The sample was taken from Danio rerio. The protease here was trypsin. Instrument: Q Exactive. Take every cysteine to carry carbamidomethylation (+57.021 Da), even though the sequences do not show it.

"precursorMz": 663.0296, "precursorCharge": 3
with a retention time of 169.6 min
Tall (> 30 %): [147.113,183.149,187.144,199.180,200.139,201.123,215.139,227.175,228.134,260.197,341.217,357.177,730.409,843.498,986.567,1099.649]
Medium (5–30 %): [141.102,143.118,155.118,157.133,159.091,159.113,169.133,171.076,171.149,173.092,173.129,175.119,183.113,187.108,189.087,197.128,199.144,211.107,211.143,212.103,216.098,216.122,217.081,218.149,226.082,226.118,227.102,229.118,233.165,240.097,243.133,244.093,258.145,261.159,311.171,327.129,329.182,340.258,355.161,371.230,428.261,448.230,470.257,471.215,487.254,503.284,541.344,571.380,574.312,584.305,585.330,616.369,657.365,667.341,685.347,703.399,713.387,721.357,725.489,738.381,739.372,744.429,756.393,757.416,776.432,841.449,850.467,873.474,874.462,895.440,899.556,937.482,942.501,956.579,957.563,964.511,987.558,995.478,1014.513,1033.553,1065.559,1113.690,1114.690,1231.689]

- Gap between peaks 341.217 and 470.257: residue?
  The match is glutamate (E): gap 129.040, residue mass 129.043.

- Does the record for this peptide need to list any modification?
  No, nothing to report.

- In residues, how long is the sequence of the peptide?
  18 residues in total.

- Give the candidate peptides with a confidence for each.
  INIENTASSTILNINEIK [very high, 99%]

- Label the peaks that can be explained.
  147.11: y1
200.14: a2
211.11: b2-NH3
228.13: b2
260.20: y2
341.22: b3
357.18: internal-NIE
371.23: y3-H2O
470.26: b4
503.28: y4
584.31: b5
616.37: y5
667.34: b6-H2O
685.35: b6
713.39: y6-NH3
730.41: y6
738.38: b7-H2O
739.37: b7-NH3
756.39: b7
843.50: y7
937.48: y17^2+
956.58: y8
1231.69: y11

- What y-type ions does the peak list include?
  y1, y2, y4, y5, y6, y7, y8, y11 and y17.